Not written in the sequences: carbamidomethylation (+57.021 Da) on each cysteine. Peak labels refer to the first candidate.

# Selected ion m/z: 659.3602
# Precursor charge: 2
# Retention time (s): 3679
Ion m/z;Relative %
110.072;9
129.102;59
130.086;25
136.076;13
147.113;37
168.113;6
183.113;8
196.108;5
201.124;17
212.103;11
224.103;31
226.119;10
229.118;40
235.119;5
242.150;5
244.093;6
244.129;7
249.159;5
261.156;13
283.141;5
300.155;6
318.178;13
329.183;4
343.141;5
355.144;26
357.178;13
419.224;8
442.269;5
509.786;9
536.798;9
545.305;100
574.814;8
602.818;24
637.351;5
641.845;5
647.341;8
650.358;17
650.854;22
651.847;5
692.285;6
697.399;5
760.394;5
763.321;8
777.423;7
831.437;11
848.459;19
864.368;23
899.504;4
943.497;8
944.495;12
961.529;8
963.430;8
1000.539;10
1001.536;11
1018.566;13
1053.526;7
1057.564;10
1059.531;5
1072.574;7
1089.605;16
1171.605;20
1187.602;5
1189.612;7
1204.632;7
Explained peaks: 147.113 -> y1+ +K, 261.156 -> y2+ +N, 318.178 -> y3+ +G, 419.224 -> y4+ +T, 777.423 -> y7+ +RTT, 848.459 -> y8+ +A, 1018.566 -> y10+ +GL, 509.786 -> y10++, 1089.605 -> y11+ +A, 545.305 -> y11++, 1204.632 -> y12+ +D, 602.818 -> y12++, 229.118 -> b2+ +LD, 300.155 -> b3+ +A, 357.178 -> b4+ +G, 697.399 -> b7+ +LAR, 899.504 -> b9+ +TT, 1000.539 -> b10+ +T, 1057.564 -> b11+ +G, 1171.605 -> b12+ +N, 129.102 -> y1-H2O+, 130.086 -> y1-NH3+, 244.129 -> y2-NH3+, 760.394 -> y7-NH3+, 831.437 -> y8-NH3+, 1001.536 -> y10-NH3+, 1072.574 -> y11-NH3+, 1187.602 -> y12-NH3+, 201.124 -> a2+, 329.183 -> a4+, 650.358 -> precursor-H2O++, 242.150 -> internal-AGL, 244.093 -> internal-DAG, 650.854 -> precursor-H2O++ M+1
Candidates, best first:
  LDAGLARTTTGNK | 0.99
Mods: none
Precursor mass error: +0.8 ppm
Matched intensity: 68%
Species: Homo sapiens
Neutral mass: 1316.706 Da
Order not fixed by the main ion series: none

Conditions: Source organism: Homo sapiens. Experimental condition: method: Q Exactive, LC-MS/MS. Spectra were acquired by HCD fragmentation.